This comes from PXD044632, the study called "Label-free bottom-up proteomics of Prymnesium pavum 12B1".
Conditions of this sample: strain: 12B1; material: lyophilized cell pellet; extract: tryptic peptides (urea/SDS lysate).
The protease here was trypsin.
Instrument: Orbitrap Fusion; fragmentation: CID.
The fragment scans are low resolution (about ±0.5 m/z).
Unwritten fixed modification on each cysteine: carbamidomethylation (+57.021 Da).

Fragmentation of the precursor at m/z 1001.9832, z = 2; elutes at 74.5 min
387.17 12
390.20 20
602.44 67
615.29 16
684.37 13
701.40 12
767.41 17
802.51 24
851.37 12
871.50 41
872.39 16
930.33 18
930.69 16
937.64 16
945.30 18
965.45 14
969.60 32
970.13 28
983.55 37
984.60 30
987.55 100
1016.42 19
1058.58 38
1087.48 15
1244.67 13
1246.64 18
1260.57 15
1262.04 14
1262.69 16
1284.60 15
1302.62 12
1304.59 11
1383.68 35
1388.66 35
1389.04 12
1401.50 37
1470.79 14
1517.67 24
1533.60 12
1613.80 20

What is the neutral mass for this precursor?
Subtract 1.00728 from the m/z and multiply the result by 2: 2001.952 Da.

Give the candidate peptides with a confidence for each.
ADEAVEGSDAAGGATVLVTGGR
Confidence in the match: 99%

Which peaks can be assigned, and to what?
y4: 390.20
y6: 602.44
y7: 701.40
y8: 802.51
y10: 930.69
y11: 987.55
y12: 1058.58
y14: 1244.67
y16: 1388.66
y17: 1517.67
b4: 387.17
b6: 615.29
b10: 945.30
b11: 1016.42
b15: 1302.62
b16: 1401.50
b18: 1613.80
y7-NH3: 684.37
b15-H2O: 1284.60
b16-H2O: 1383.68

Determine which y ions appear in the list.
y4, y6, y7, y8, y10, y11, y12, y14, y16 and y17.